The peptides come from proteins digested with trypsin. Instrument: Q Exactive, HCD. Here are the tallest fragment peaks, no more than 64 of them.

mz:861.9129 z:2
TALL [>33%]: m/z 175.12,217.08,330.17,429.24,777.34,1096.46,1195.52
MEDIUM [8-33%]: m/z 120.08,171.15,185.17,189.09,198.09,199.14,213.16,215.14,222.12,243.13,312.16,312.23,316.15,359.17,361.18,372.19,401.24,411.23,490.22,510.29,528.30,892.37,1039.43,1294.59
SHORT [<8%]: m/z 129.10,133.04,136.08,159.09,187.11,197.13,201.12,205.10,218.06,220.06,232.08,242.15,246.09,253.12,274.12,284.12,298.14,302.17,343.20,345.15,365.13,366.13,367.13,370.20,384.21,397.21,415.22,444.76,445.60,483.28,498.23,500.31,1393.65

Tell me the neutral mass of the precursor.
Result 1721.811 Da; calc: (m/z − 1.00728) × 2.

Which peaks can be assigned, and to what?
120.08: Imm-F
171.15: internal VV-CO
175.12: y1+
185.17: internal LV-CO
189.09: a2+
199.14: internal VV
205.10: internal GF
213.16: internal LV
215.14: internal EL-CO
217.08: b2+
243.13: internal EL
302.17: a3+
312.16: b3-H2O+
312.23: internal LVV
330.17: b3+
361.18: y3+
401.24: a4+
411.23: b4-H2O+
429.24: b4+
490.22: y4+
500.31: a5+
510.29: b5-H2O+
528.30: b5+
777.34: y7+
892.37: y8+
1039.43: y9+
1096.46: y10+
1195.52: y11+
1294.59: y12+

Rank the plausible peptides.
1. SELVVVGFDGTEEADR (confident)

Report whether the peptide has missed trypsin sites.
No, none.